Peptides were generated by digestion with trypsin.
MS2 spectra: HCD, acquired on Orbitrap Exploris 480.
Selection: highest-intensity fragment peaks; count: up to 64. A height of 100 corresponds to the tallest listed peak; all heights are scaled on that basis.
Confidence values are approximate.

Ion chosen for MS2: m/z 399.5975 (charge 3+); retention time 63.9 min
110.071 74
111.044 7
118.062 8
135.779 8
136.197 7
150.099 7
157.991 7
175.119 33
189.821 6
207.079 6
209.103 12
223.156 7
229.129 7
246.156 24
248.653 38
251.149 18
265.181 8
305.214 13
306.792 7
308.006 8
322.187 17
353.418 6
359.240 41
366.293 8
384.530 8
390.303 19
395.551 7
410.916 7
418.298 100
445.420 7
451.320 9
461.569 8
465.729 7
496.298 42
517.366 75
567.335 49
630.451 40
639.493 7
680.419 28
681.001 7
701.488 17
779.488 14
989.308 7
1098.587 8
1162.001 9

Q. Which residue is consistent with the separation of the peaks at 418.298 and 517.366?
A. Gap of 99.068 observed, consistent with residue mass 99.068 for valine (V).

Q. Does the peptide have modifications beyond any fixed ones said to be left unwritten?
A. Affirmative: a TMTpro tag on the N-terminus.

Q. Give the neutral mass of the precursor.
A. The calculation (m/z − 1.00728) × 3 returns 1195.771 Da.

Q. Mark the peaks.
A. y1 (175.119), y2 (246.156), y3 (359.240), y4 (496.298), y4++ (248.653), y5 (567.335), y6 (680.419), y7 (779.488), b1 (418.298), b2 (517.366), b3 (630.451), b4 (701.488), y2-NH3 (229.129), a1 (390.303), int. AH (209.103), int. HL-CO (223.156), int. HL (251.149), int. LAH (322.187), imm(H) (110.071), whole tag (305.214)

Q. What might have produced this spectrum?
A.
1) (+304.21)-LVLAHLAR (confidence 99%)

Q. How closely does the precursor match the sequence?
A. Calculated m/z: 399.5981; error: -1.6 ppm.

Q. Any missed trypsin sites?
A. Zero missed sites.

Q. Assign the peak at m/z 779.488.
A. m/z 779.488 is identified as y7, representing the last 7 residues (VLAHLAR), charge 1+.